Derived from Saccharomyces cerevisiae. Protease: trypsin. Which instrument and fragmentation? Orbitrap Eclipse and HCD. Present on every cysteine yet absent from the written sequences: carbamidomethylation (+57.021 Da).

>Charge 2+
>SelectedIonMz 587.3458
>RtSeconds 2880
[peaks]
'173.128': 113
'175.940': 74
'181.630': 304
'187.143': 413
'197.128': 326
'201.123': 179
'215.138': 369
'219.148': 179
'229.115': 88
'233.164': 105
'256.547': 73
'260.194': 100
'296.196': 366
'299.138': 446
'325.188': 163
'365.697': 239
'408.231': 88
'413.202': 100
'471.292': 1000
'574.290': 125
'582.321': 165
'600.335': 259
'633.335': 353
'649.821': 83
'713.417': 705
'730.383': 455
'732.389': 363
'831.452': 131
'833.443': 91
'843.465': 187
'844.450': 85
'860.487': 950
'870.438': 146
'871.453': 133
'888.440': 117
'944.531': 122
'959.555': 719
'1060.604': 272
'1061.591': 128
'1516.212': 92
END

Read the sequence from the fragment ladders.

The precursor at m/z 587.3458 with charge 2+ has a neutral mass of 1172.677 Da.

y ions: C-terminus first, starting mass water plus a proton (19.018):
y2 260.194: +241.176 = possibly K + L/I
y4 471.292: +211.098 = possibly N + P
y5 600.335: +129.043 = E
y6 713.417: +113.082 = L/I
y7 860.487: +147.070 = F
y8 959.555: +99.068 = V
y9 1060.604: +101.049 = T
End of the y ladder to MH+: 113.08 = L/I

Partial sequence: LTVFLE(211.098 Da)(241.176 Da). Any L could be I.

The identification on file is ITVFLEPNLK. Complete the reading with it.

211.098 Da is PN, whose residues add up to 211.096.
241.176 Da is LK, whose residues add up to 241.179.
Its calculated mass is 1172.681 Da, and the precursor gives 1172.677.

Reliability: 0.99
What each peak is:
* 173.128 = internal TV-CO
* 187.143 = a(2)+
* 197.128 = b(2)-H2O+
* 201.123 = internal TV
* 215.138 = b(2)+
* 260.194 = y(2)+
* 296.196 = b(3)-H2O+
* 325.188 = internal PNL
* 471.292 = y(4)+
* 582.321 = y(5)-H2O+
* 600.335 = y(5)+
* 713.417 = y(6)+
* 843.465 = y(7)-NH3+
* 860.487 = y(7)+
* 959.555 = y(8)+
* 1060.604 = y(9)+